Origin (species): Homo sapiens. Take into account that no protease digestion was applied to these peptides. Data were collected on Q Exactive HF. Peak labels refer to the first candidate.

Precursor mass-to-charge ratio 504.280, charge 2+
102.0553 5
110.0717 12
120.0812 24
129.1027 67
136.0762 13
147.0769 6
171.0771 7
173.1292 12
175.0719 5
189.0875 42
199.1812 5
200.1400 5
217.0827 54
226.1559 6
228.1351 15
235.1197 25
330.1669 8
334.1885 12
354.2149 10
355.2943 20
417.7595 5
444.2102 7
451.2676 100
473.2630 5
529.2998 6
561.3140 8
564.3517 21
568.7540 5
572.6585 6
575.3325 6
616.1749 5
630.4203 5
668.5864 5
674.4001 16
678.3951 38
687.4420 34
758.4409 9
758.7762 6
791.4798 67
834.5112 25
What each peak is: y4 at 451.2676, y7 at 791.4798, b2 at 217.0827, a2 at 189.0875, y6 at 678.3951, int. PH at 235.1197, y5 at 564.3517, int. LN at 228.1351, imm(H) at 110.0717, int. PHV at 334.1885, y3 at 354.2149, b3 at 330.1669, b4 at 444.2102, imm(E) at 102.0553, int. LN-CO at 200.1400
Peptide call: SELNIPHVV - near certain, 99%
Mods: none
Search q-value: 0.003
From protein: Calmodulin-regulated spectrin-associated protein 2 (CAMSAP2, Q08AD1)
Position in protein: 728-736
Taxon: Homo sapiens
Order taken from the database: S1-E2, H7-V9